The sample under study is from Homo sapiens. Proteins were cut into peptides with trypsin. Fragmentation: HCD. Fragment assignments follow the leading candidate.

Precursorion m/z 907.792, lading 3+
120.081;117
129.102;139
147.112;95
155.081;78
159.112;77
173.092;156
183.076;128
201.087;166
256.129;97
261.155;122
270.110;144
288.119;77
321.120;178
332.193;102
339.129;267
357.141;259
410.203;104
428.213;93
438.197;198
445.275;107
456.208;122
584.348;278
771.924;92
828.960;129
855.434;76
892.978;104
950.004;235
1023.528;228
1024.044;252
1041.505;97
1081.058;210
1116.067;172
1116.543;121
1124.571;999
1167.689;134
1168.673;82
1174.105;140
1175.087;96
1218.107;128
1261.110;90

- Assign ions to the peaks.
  [(147.112, "y1 +K"), (261.155, "y2 +N"), (332.193, "y3 +A"), (445.275, "y4 +I"), (1167.689, "y10"), (584.348, "y10++"), (771.924, "y13++ +FEV"), (828.960, "y14++ +N"), (892.978, "y15++ +Q"), (950.004, "y16++ +N"), (1023.528, "y17++ +F"), (1081.058, "y18++ +D"), (1124.571, "y19++ +S"), (1174.105, "y20++ +V"), (201.087, "b2 +EA"), (288.119, "b3 +S"), (129.102, "y1-H2O"), (1116.067, "y19-NH3++"), (183.076, "b2-H2O"), (270.110, "b3-H2O"), (357.141, "b4-H2O"), (456.208, "b5-H2O"), (173.092, "a2"), (428.213, "internal EIAN"), (120.081, "immonium F")]

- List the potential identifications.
  EASSVSDFNQNFEVPNRIIEIANK
Confidence in the match: 0.99

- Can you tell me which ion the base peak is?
  The ion at m/z 1124.571 is y19++, corresponding to the last 19 residues (SDFNQNFEVPNRIIEIANK), charge 2+.